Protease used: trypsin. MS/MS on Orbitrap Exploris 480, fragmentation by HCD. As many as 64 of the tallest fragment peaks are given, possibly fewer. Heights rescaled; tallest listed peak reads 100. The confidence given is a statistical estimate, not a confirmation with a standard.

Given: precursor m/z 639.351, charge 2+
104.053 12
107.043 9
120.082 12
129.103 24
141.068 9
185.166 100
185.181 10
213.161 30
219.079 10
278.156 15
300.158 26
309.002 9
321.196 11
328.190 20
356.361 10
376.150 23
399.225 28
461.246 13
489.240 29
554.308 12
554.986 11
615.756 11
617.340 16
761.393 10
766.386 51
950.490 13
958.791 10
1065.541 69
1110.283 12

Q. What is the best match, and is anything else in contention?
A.
#1 VIDALPDYLKM (99%)

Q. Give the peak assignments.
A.
104.053 Imm-M
185.166 a2
213.161 b2
278.156 y2
300.158 internal IDA
328.190 b3
376.150 internal PDY
399.225 b4
489.240 internal LPDY
554.308 y4
766.386 y6
1065.541 y9

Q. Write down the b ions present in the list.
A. b2, b3 and b4.

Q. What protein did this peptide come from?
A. TatD DNase family protein (SAMN02745219_02732, A0A1M6JY04, Desulfofundulus thermosubterraneus), residues 85 to 95.